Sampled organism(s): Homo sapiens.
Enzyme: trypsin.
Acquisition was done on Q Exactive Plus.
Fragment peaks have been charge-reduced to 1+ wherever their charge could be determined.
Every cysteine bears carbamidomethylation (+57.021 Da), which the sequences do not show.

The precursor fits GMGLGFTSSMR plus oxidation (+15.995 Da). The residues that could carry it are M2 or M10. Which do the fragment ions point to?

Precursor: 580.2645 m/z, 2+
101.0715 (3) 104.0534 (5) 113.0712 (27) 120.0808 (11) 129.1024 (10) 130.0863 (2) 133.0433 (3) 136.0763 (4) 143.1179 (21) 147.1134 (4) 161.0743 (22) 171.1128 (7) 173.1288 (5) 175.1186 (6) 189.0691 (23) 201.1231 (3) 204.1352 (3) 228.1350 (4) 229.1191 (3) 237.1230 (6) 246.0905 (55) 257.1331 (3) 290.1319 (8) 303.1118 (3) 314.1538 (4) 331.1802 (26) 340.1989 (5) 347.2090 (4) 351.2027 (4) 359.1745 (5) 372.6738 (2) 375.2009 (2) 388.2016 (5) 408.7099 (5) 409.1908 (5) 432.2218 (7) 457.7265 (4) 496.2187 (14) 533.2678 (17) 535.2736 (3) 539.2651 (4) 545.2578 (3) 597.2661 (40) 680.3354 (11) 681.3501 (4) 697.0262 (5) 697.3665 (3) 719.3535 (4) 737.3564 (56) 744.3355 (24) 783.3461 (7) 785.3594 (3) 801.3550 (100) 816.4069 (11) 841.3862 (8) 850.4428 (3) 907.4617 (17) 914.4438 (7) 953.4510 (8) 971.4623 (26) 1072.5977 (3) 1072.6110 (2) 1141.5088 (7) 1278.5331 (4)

Localization to M10 is in line with b3 at 246.0905, y5 at 597.2661 and y7 at 801.3550; localization to M2 is not. With the modification at M10, the peptide reads GMGLGFTSSM[+15.9949]R.

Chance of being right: 99%
Identified fragments: 175.1186 [y1], 409.1908 [y3], 496.2187 [y4], 597.2661 [y5], 744.3355 [y6], 372.6738 [y6++], 801.3550 [y7], 914.4438 [y8], 457.7265 [y8++], 971.4623 [y9], 189.0691 [b2], 246.0905 [b3], 359.1745 [b4], 432.2218 [y4-CH4SO], 533.2678 [y5-CH4SO], 290.1319 [y5-H2O++], 680.3354 [y6-CH4SO], 737.3564 [y7-CH4SO], 783.3461 [y7-H2O], 850.4428 [y8-CH4SO], 907.4617 [y9-CH4SO], 953.4510 [y9-H2O], 545.2578 [b6-H2O], 161.0743 [a2], 331.1802 [a4], 143.1179 [internal-GL-CO], 171.1128 [internal-GL], 228.1350 [internal-GLG], 375.2009 [internal-GLGF], 104.0534 [immonium M], 120.0808 [immonium F]